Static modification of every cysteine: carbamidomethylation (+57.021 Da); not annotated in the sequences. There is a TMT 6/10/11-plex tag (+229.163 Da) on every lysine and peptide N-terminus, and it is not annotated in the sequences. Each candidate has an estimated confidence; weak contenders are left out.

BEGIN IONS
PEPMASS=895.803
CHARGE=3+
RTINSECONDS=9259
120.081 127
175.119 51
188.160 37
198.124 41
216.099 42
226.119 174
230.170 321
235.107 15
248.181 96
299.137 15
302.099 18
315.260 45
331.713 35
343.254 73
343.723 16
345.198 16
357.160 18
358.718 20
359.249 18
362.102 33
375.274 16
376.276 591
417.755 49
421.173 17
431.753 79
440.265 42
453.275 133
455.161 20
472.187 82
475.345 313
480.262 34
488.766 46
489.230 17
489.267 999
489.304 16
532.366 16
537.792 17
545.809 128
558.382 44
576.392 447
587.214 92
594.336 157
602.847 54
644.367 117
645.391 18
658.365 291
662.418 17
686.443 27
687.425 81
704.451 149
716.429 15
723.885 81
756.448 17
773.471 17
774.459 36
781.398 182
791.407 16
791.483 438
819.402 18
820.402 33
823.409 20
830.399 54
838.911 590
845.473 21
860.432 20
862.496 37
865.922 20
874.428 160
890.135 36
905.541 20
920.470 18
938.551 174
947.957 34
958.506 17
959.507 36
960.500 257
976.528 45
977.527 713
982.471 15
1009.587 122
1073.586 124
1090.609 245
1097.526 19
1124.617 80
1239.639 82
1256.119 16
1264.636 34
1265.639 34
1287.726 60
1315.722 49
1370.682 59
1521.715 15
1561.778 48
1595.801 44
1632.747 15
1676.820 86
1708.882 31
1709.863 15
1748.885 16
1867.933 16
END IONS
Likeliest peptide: IYRAEDIPQMDDAFSQTVK
Estimated probability: 99%
Alternatives: none close
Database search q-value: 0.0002; From protein: Myoferlin (MYOF, Q9NZM1); Organism: Homo sapiens; Observed mass: 2684.387 Da
Fragment assignments: immonium F at 120.081, int(PQ-CO) at 198.124, int(SQ) at 216.099, int(PQ) at 226.119, tag ion at 230.170, int(FS) at 235.107, int(DDA) at 302.099, a1 at 315.260, b3++ at 331.713, b1 at 343.254, y4-H2O++ at 343.723, int(PQM) at 357.160, b4-NH3++ at 358.718, y1-NH3 at 359.249, int(MDD) at 362.102, y1 at 376.276, int(DAFS) at 421.173, b5++ at 431.753, int(PQMD) at 472.187, y2 at 475.345, b6-H2O++ at 480.262, b6++ at 489.267, b7++ at 545.809, y3-H2O at 558.382, y3 at 576.392, int(PQMDD) at 587.214, b8++ at 594.336, b3-NH3 at 645.391, b9++ at 658.365, b3 at 662.418, y4-H2O at 686.443, y4-NH3 at 687.425, y4 at 704.451, b4-NH3 at 716.429, b10++ at 723.885, y5-H2O at 773.471, y5-NH3 at 774.459, b11++ at 781.398, y5 at 791.483, b12-NH3++ at 830.399, b12++ at 838.911, b5-NH3 at 845.473, b5 at 862.496, b13-NH3++ at 865.922, b13++ at 874.428, precursor-NH3+++ at 890.135, y6 at 938.551, b14++ at 947.957, b6-H2O at 959.507, b6-NH3 at 960.500, b6 at 977.527, b15-H2O++ at 982.471, y7 at 1009.587, b7-NH3 at 1073.586, b7 at 1090.609, b17-NH3++ at 1097.526, y8 at 1124.617, y9 at 1239.639, a9 at 1287.726, b9 at 1315.722, y10 at 1370.682, b11 at 1561.778, y12 at 1595.801, b12 at 1676.820, y13 at 1708.882

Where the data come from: Material from Homo sapiens was analysed. Digest: trypsin. Data were collected with HCD fragmentation on Q Exactive.